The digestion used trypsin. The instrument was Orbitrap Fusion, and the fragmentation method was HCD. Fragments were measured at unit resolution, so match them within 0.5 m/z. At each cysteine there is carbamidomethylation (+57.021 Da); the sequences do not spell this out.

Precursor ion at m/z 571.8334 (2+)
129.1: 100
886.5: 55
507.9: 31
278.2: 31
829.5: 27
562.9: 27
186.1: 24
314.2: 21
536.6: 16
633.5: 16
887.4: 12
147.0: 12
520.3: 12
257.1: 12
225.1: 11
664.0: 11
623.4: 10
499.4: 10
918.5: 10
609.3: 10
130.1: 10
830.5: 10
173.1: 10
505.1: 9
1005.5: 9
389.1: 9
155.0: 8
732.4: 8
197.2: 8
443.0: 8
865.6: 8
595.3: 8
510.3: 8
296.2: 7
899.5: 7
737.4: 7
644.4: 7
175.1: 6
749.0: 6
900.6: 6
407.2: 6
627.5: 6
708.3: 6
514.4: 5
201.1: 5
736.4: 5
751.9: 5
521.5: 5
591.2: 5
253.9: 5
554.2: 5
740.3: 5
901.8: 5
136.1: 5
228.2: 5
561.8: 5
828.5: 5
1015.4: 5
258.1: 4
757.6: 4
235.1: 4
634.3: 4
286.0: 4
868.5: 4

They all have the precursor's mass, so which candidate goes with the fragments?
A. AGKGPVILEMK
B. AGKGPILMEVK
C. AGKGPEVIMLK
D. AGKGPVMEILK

The peptide is AGKGPVILEMK (A). How many b and y ions does each candidate match? 17 for A, 9 for B, 10 for C and 11 for D.

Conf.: 0.99
What each peak is: 129.1 b2; 147.0 y1; 257.1 b3; 278.2 y2; 296.2 b4-H2O; 314.2 b4; 389.1 y3-H2O; 407.2 y3; 507.9 y9 2+; 510.3 b6; 520.3 y4; 521.5 y4 iso1; 536.6 y10 2+; 562.9 precursor-H2O 2+; 623.4 b7; 633.5 y5; 634.3 y5 iso1; 732.4 y6; 736.4 b8; 829.5 y7; 830.5 y7 iso1; 865.6 b9; 868.5 y8-H2O; 886.5 y8; 887.4 y8 iso1